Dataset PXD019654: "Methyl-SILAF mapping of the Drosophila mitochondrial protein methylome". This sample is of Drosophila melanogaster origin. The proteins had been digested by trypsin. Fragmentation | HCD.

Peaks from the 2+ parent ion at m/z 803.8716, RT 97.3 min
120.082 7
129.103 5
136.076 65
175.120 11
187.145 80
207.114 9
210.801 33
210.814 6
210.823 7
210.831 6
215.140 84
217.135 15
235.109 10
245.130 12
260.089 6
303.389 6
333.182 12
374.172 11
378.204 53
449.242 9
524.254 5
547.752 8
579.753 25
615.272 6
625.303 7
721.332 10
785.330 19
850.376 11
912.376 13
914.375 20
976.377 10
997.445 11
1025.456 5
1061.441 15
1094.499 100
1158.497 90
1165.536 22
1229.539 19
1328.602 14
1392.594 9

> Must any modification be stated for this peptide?
Yes. To report: carbamidomethylation on C8 and oxidation on M12.

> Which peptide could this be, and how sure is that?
{"TLYAPFEC[Carbamidomethyl]TTTM[Oxidation]R": "almost certain"}

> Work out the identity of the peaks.
F immonium = 120.082, Y immonium = 136.076, y1 = 175.120, a2 = 187.145, internal-YA-CO = 207.114, b2 = 215.140, internal-PF-CO = 217.135, internal-YA = 235.109, internal-PF = 245.130, internal-PFE = 374.172, b3 = 378.204, b4 = 449.242, y4 = 524.254, y9-CH4SO^2 = 547.752, y9^2 = 579.753, y10^2 = 615.272, y5 = 625.303, y6-CH4SO = 721.332, y6 = 785.330, y7-CH4SO = 850.376, y7 = 914.375, y8-CH4SO = 997.445, y8 = 1061.441, y9-CH4SO = 1094.499, y9 = 1158.497, y10-CH4SO = 1165.536, y10 = 1229.539, y11-CH4SO = 1328.602, y11 = 1392.594

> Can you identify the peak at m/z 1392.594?
m/z 1392.594 is due to y11, that is, the last 11 residues (YAPFECTTTMR), charge 1+.

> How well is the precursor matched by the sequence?
Computed m/z 803.8656, giving +7.4 ppm error.

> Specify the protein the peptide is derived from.
Pyruvate carboxylase (Pcb, Q0E9E2), residues 862 to 874 (other genes whose proteins hold it: 1).

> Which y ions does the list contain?
y1, y4, y5, y6, y7, y8, y9, y10 and y11.